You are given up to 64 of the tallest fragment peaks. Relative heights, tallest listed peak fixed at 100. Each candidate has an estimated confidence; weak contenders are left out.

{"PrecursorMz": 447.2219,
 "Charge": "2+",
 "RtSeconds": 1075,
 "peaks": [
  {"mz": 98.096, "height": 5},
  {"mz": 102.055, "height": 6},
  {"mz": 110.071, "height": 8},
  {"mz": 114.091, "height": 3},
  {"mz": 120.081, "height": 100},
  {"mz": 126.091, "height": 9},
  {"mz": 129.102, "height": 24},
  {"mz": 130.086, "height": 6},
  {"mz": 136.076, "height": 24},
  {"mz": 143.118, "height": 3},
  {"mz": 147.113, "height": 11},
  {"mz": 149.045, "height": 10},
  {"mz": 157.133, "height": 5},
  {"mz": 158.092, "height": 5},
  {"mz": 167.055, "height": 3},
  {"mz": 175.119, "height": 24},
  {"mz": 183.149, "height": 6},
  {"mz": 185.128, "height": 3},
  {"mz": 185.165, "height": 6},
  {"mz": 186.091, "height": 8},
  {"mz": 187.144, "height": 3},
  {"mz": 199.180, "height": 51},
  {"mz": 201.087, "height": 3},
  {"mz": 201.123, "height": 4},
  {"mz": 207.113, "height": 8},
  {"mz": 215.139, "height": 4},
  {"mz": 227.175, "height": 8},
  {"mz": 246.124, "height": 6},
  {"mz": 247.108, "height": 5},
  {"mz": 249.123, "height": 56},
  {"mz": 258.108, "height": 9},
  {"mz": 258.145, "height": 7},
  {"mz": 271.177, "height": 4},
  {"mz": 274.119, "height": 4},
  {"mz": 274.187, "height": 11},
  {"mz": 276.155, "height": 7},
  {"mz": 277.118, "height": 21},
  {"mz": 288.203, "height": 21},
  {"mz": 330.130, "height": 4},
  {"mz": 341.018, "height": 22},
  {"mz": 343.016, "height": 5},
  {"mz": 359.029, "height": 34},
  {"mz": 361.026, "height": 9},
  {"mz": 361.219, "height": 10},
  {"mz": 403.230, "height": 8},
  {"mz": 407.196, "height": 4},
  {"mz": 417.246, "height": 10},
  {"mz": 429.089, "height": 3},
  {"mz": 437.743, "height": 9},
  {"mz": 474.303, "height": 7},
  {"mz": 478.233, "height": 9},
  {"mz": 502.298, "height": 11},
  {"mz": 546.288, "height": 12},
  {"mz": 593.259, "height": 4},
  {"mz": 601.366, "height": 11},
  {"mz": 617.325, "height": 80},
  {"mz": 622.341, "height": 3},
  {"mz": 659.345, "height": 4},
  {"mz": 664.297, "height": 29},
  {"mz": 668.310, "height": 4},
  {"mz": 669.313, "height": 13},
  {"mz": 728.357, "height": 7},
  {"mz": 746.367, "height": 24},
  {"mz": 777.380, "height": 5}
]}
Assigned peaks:
mz,ion
175.119,y1
288.203,y2
417.246,y3
546.288,y4
617.325,y5
746.367,y6
277.118,b2
158.092,y1-NH3
271.177,y2-NH3
728.357,y6-H2O
249.123,a2
201.087,EA internal
330.130,EAE internal
102.055,immonium E
120.081,immonium F
ID: FEAEEIR - 0.99
Monoisotopic mass: 892.4290 Da
Precursor mass error: +0.2 ppm
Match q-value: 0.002
Order not shown by the fragments: none

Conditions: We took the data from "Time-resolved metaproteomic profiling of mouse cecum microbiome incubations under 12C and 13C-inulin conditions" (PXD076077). The sample was digested using trypsin. Instrument used: Orbitrap Fusion. Fragmentation used: HCD.